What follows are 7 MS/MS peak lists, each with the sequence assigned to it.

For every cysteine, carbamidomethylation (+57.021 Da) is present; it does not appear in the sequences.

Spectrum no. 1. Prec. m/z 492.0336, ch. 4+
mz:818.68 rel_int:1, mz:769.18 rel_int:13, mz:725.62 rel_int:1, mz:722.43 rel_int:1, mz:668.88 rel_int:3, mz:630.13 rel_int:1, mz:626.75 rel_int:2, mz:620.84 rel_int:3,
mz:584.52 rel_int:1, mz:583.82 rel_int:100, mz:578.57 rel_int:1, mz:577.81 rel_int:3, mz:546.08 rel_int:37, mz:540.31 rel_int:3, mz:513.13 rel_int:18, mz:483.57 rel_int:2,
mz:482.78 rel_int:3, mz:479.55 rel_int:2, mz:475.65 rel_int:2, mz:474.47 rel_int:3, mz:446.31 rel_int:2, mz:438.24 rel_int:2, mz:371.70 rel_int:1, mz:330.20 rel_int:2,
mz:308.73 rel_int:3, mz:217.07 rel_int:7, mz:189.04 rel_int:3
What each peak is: 308.73 is y5++, 479.55 is y8++, 668.88 is y11++, 446.31 is y11+++, 769.18 is y13++, 513.13 is y13+++, 546.08 is y14+++, 583.82 is y15+++, 626.75 is y16+++, 217.07 is b2, 330.20 is b3, 189.04 is a2
Interpretation: SEIVSLNHQILDLLSKR, almost certain
Mods: none
Monoisotopic mass: 1964.1055 Da
Cleavages seen: 7 of 16
From protein: DAHP synthetase-chorismate mutase (NWMN_1630, A0A0H3K927)
Location: 10-26
Taxon: Staphylococcus aureus
Precursor neutral mass: 1964.105 Da
Residues the ladder does not order: S5-L6, N7-Q9, I10-D12, L13-R17

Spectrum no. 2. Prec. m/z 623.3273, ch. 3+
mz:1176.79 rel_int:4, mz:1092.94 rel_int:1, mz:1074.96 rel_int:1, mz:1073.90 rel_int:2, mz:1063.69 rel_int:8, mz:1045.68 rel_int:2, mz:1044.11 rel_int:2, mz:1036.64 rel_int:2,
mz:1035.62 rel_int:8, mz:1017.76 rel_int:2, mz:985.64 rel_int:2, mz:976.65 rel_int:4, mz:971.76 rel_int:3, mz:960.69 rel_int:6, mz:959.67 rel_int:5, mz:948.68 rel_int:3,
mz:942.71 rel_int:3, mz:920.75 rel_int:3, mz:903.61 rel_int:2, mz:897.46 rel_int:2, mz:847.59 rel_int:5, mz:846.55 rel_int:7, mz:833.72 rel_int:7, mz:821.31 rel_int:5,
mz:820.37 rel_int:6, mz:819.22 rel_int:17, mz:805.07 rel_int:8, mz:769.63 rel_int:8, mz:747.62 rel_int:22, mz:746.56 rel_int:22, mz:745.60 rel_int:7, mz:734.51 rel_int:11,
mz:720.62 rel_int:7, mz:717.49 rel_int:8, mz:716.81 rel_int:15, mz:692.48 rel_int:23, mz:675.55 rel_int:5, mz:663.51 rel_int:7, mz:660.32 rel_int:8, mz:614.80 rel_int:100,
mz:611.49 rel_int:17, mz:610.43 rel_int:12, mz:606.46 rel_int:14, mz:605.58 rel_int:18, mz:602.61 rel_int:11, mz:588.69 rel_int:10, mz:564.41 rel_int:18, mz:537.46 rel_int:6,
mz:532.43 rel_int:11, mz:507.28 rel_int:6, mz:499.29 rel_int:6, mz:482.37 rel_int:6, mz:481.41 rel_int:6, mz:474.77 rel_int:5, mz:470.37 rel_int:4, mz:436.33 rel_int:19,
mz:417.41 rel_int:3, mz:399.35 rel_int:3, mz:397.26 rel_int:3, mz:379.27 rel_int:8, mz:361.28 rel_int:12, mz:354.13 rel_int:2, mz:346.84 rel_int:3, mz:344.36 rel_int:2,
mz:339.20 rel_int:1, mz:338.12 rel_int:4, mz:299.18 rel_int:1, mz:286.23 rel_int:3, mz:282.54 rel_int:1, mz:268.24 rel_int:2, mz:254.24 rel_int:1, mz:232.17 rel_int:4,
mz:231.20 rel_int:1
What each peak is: 232.17 is y2, 379.27 is y3, 436.33 is y4, 564.41 is y5, 692.48 is y6, 346.84 is y6++, 1035.62 is y9, 663.51 is b6, 734.51 is b7, 833.72 is b8, 417.41 is b8++, 948.68 is b9, 1063.69 is b10, 1176.79 is b11, 588.69 is b11++, 745.60 is b14++, 819.22 is b15++, 361.28 is y3-H2O, 532.43 is b5-H2O or b10++, 716.81 is y13++ or b13++, 1036.64 is y9 isotope
Interpretation: EHGILIAVDDIQQGFGR, almost certain
Mods: none
Monoisotopic mass: 1866.9588 Da
Cleavages seen: 10 of 16
From protein: (S)-3-amino-2-methylpropionate transaminase (NWMN_2501, A0A0H3KF96)
Location: 251-267
Taxon: Staphylococcus aureus
Precursor neutral mass: 1866.960 Da
Residues the ladder does not order: E1-I6, G16-R17

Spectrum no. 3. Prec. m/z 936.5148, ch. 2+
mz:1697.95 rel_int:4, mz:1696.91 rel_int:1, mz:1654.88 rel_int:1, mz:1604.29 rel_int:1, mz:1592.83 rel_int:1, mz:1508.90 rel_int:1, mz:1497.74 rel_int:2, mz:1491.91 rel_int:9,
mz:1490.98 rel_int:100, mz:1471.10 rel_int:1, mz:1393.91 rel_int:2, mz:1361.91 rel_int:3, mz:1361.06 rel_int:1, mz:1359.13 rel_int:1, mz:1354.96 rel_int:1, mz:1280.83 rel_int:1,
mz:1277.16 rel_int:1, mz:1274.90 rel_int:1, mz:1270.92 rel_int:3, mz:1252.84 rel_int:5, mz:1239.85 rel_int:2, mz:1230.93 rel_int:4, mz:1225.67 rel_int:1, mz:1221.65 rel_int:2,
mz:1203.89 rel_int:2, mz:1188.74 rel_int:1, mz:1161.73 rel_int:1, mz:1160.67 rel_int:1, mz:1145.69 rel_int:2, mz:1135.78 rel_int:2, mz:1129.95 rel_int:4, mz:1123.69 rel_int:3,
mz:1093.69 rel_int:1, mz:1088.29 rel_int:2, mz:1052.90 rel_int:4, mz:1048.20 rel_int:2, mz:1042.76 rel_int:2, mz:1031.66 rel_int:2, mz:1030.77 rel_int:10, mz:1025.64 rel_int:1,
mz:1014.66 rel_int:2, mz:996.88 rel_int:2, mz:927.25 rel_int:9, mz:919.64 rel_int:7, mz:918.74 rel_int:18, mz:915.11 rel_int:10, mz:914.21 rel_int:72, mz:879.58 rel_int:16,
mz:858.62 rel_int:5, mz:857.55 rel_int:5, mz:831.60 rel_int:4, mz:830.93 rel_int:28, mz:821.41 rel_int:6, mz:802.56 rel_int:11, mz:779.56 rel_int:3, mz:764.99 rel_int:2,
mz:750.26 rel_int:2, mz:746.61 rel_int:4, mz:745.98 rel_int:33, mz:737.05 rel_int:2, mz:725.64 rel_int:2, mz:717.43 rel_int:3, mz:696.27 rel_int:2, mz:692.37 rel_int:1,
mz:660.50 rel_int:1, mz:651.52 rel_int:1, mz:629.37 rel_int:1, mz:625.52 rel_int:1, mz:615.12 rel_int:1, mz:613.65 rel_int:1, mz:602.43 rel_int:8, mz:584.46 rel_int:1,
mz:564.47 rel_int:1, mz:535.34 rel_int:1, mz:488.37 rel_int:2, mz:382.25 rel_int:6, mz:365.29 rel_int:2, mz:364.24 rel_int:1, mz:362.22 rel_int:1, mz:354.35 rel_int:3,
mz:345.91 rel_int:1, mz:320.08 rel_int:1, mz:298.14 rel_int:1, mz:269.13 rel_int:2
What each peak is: 602.43 is y5, 717.43 is y6, 1030.77 is y9, 1129.95 is y10, 1230.93 is y11, 1393.91 is y12, 1490.98 is y13, 745.98 is y13++, 802.56 is y14++, 879.58 is y16++, 382.25 is b4, 1270.92 is b12, 1697.95 is b16, 365.29 is b4-NH3, 725.64 is b7-H2O, 1252.84 is b12-H2O, 354.35 is a4, 830.93 is y15++ or y7, 927.25 is prec-H2O++, 1031.66 is y9 isotope, 1491.91 is y13 isotope
Interpretation: NPGIPYTVSIIDEAVKR, almost certain
Mods: none
Monoisotopic mass: 1871.0153 Da
Cleavages seen: 10 of 16
From protein: UDP-N-acetylmuramoylalanine--D-glutamate ligase (murD, A6QG83)
Location: 78-94
Taxon: Staphylococcus aureus
Precursor neutral mass: 1871.015 Da
Residues the ladder does not order: P2-G3, S9-I11, E13-K16

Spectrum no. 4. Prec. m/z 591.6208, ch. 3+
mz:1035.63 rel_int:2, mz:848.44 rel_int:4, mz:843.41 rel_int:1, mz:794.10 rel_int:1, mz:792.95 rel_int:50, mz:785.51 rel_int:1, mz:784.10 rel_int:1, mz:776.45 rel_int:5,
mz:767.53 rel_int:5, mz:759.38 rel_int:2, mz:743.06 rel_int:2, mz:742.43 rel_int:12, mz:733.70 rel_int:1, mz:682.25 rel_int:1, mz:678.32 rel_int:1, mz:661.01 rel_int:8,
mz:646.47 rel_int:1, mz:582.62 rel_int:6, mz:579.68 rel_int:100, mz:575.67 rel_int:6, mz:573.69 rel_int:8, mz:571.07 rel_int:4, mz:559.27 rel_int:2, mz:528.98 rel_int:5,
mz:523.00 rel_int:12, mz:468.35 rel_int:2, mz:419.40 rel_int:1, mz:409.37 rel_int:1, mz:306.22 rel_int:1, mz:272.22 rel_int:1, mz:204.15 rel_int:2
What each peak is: 661.01 is y13++, 742.43 is y14++, 792.95 is y15++, 528.98 is y15+++, 559.27 is y11-H2O++, 523.00 is y15-H2O+++, 776.45 is b15-H2O++
Interpretation: STTYNATIGMATNKDGK, highly likely
Mods: none
Monoisotopic mass: 1771.8411 Da
Cleavages seen: 3 of 16
From protein: Aspartate transaminase (NWMN_1871, A0A0H3K9C1)
Location: 45-61
Taxon: Staphylococcus aureus
Precursor neutral mass: 1771.841 Da
Residues the ladder does not order: S1-T2, N5-K17

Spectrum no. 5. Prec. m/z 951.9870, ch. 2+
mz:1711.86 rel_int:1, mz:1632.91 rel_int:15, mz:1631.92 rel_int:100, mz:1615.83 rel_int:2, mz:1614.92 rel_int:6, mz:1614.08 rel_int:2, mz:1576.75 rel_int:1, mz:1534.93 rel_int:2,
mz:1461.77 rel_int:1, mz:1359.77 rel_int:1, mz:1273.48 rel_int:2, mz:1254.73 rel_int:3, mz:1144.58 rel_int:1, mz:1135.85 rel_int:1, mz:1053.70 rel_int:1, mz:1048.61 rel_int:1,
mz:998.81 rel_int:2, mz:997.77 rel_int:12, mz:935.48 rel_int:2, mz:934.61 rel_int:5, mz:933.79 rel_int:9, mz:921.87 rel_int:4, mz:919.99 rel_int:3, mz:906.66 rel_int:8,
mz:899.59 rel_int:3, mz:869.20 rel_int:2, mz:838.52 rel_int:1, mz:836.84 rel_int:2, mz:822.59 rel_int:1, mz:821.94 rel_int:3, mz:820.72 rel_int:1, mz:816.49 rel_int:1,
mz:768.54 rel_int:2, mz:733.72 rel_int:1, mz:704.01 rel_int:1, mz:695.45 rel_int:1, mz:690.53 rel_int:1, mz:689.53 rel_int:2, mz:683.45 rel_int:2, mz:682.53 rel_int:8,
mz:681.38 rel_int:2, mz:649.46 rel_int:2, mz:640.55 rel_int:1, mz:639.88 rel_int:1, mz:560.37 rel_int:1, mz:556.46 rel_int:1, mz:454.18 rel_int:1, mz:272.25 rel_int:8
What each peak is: 272.25 is y2, 649.46 is y5, 906.66 is y7, 997.77 is b9, 1254.73 is b11, 1631.92 is b14, 1614.92 is b14-NH3, 998.81 is b9 isotope, 1615.83 is b14-NH3 isotope, 1632.91 is b14 isotope
Interpretation: AVRDVLNNDKEVYDPR, highly likely
Mods: none
Monoisotopic mass: 1901.9595 Da
Cleavages seen: 3 of 15
From protein: Fructose-bisphosphate aldolase (fba, P67477)
Location: 243-258
Taxon: Staphylococcus aureus
Precursor neutral mass: 1901.959 Da
Residues the ladder does not order: A1-D9, K10-E11, V12-D14, P15-R16

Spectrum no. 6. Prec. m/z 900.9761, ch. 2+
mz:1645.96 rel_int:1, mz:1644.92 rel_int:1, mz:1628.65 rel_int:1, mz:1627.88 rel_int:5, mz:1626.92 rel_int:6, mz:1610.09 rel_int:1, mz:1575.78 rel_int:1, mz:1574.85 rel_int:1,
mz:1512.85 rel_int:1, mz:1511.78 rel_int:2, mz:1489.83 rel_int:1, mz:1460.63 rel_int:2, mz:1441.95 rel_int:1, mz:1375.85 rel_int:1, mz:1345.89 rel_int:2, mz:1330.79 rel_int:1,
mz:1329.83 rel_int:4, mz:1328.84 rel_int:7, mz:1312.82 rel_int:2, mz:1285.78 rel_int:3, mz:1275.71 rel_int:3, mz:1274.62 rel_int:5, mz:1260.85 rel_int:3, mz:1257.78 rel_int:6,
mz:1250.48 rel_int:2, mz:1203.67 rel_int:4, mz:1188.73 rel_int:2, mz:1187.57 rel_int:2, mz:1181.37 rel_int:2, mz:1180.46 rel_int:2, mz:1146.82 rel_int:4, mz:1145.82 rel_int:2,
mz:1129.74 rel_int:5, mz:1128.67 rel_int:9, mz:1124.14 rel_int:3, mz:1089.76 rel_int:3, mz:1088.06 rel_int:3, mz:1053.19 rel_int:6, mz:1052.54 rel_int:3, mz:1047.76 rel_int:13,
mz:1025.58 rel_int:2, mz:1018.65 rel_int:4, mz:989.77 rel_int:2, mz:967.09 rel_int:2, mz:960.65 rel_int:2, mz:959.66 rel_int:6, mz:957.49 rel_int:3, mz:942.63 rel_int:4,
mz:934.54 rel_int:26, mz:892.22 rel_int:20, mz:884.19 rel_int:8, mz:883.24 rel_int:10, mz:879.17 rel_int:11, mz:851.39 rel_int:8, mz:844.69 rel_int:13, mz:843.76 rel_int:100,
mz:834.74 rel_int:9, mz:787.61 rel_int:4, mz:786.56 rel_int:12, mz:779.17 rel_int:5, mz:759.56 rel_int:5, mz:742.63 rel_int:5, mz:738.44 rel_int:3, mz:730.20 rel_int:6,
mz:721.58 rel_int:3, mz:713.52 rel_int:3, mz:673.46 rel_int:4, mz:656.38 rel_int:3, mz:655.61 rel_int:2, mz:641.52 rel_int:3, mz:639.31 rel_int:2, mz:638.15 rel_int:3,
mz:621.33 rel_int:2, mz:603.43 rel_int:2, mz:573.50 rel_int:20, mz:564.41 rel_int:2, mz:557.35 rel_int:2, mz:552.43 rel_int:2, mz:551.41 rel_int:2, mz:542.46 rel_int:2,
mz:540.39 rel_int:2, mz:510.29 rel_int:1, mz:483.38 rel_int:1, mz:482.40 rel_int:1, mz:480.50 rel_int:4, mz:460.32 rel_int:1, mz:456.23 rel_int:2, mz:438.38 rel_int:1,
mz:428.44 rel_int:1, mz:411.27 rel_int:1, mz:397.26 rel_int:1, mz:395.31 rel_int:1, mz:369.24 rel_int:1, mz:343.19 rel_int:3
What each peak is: 557.35 is y4, 759.56 is y6, 959.66 is y8, 480.50 is y8++, 1145.82 is y10, 573.50 is y10++, 1274.62 is y11, 1345.89 is y12, 673.46 is y12++, 730.20 is y13++, 843.76 is y15++, 343.19 is b3, 656.38 is b6, 713.52 is b7, 1626.92 is b15, 641.52 is y5-NH3, 742.63 is y6-NH3, 942.63 is y8-NH3, 1128.67 is y10-NH3, 1257.78 is y11-NH3, 1328.84 is y12-NH3, 834.74 is y15-H2O++, 892.22 is prec-H2O++, 960.65 is y8 isotope, 1129.74 is y10-NH3 isotope, 1275.71 is y11 isotope, 1329.83 is y12-NH3 isotope, 1627.88 is b15 isotope
Interpretation: DLNIAEGEAETTLLRR, almost certain
Mods: none
Monoisotopic mass: 1799.9377 Da
Cleavages seen: 10 of 15
From protein: Probable glycine dehydrogenase (decarboxylating) subunit 1 (gcvPA, P64217)
Location: 41-56
Taxon: Staphylococcus aureus
Precursor neutral mass: 1799.938 Da
Residues the ladder does not order: L2-N3, A9-E10, L13-R15

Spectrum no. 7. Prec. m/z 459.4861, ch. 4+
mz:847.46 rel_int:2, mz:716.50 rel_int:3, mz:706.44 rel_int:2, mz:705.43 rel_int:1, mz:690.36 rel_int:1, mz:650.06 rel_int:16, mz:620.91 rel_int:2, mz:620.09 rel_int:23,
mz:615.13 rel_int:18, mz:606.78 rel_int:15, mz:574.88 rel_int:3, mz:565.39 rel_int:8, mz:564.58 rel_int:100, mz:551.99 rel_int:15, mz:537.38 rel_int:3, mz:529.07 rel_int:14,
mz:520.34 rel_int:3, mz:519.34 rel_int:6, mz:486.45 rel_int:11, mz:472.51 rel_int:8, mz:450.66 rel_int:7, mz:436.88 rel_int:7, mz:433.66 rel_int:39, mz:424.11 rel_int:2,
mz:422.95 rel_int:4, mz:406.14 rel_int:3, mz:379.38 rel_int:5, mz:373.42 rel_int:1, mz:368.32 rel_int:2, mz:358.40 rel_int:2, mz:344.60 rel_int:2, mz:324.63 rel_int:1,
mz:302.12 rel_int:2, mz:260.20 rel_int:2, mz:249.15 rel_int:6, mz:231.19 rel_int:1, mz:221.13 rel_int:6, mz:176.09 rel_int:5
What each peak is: 379.38 is y7++, 436.88 is y8++, 486.45 is y9++, 551.99 is y10++, 650.06 is y12++, 433.66 is y12+++, 706.44 is y13++, 537.38 is b5, 406.14 is b4-H2O, 519.34 is b5-H2O, 716.50 is b7-NH3
Interpretation: QGTHLPVMVDVTHSTGR, highly likely
Mods: none
Monoisotopic mass: 1833.9156 Da
Cleavages seen: 6 of 16
From protein: DAHP synthetase-chorismate mutase (NWMN_1630, A0A0H3K927)
Location: 284-300
Taxon: Staphylococcus aureus
Precursor neutral mass: 1833.915 Da
Residues the ladder does not order: Q1-H4, P6-V7, V11-R17

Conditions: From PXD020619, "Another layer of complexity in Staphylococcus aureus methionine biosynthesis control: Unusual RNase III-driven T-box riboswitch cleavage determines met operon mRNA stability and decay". Sample origin: Staphylococcus aureus subsp. aureus str. Newman. Cleaved with trypsin. Fragments were measured at unit resolution, so match them within 0.5 m/z.